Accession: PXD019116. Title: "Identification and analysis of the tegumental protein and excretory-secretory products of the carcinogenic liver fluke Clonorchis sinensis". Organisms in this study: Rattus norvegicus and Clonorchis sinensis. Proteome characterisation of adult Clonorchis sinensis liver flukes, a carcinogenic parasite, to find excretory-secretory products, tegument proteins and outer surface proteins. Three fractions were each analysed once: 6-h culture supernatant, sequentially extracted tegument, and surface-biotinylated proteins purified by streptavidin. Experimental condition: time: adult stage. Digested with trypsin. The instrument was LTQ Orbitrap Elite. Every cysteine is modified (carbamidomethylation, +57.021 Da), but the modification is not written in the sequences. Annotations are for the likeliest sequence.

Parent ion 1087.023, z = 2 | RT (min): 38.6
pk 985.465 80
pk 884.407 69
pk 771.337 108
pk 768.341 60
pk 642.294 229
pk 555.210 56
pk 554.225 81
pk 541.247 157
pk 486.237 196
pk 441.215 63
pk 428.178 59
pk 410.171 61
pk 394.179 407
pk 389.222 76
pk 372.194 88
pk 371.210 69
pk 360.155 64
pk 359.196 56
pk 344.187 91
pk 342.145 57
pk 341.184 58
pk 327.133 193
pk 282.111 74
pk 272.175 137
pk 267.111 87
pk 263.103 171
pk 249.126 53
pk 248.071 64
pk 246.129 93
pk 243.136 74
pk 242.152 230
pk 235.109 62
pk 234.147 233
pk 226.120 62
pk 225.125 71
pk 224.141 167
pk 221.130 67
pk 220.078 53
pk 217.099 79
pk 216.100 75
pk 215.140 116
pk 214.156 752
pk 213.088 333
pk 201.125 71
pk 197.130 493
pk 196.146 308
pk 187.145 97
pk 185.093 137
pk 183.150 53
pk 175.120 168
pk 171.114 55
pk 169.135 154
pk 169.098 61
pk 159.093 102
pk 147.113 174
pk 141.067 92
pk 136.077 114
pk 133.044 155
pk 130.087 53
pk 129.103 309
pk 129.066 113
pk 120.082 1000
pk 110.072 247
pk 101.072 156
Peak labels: 147.113 -> y_1; 234.147 -> y_2; 394.179 -> y_3; 541.247 -> y_4; 642.294 -> y_5; 771.337 -> y_6; 884.407 -> y_7; 985.465 -> y_8; 242.152 -> b_2; 389.222 -> b_3; 129.103 -> y_1-H2O; 130.087 -> y_1-NH3; 224.141 -> b_2-H2O; 225.125 -> b_2-NH3; 371.210 -> b_3-H2O; 372.194 -> b_3-NH3; 486.237 -> b_4-H2O; 101.072 -> a_1; 214.156 -> a_2; 185.093 -> int. DP-CO; 187.145 -> int. IT-CO; 197.130 -> int. IT-H2O; 201.125 -> int. SI; 213.088 -> int. DP; 215.140 -> int. IT; 216.100 -> int. NT; 220.078 -> int. CS-CO; 221.130 -> int. TF-CO; 235.109 -> int. FD-CO; 243.136 -> int. LE; 248.071 -> int. CS; 249.126 -> int. TF; 263.103 -> int. FD; 327.133 -> int. PDN; 359.196 -> int. TGSI; 360.155 -> int. FDP; 428.178 -> int. PDNT; 120.082 -> F immonium; 133.044 -> C(cam) immonium
Candidate peptides:
  QLFDPDNTGSITLETFCSK, probability 99%
Elemental formula: C94H145N23O34S; Theoretical neutral mass: 2172.0045 Da; Intensity explained: 74%; Bond coverage: 10 of 18; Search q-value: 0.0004; Precursor neutral mass: 2172.031 Da